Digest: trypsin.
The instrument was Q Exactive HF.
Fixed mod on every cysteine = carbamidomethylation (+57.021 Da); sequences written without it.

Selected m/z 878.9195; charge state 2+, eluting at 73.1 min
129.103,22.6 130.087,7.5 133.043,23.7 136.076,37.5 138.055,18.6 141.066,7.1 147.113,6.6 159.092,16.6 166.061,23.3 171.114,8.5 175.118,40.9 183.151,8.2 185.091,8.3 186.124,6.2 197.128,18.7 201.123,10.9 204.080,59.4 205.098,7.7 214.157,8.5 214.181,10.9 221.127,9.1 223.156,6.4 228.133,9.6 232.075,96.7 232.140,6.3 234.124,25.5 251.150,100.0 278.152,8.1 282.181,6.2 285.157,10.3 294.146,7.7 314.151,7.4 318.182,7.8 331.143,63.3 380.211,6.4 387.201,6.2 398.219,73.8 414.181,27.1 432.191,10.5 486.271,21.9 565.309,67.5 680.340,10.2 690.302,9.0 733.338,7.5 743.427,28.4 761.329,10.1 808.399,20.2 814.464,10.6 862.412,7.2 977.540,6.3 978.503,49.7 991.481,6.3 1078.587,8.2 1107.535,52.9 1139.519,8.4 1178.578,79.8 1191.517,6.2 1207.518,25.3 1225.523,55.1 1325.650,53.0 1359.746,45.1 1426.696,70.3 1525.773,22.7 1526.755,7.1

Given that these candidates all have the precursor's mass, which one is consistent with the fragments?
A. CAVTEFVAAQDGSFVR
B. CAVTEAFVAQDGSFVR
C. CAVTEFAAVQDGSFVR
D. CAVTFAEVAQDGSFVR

D
Match counts for b and y ions: 10 for A, 11 for B, 11 for C and 13 for D.

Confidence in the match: confident, 99%
Identified fragments: {"175.118": "y1", "565.309": "y5", "680.340": "y6", "808.399": "y7", "978.503": "y9", "1107.535": "y10", "1178.578": "y11", "1325.650": "y12", "1426.696": "y13", "1525.773": "y14", "232.075": "b2", "331.143": "b3", "432.191": "b4", "862.412": "y8-17", "414.181": "b4-18", "761.329": "b7-18", "133.043": "a1", "204.080": "a2", "171.114": "int(AV)", "201.123": "int(VT)"}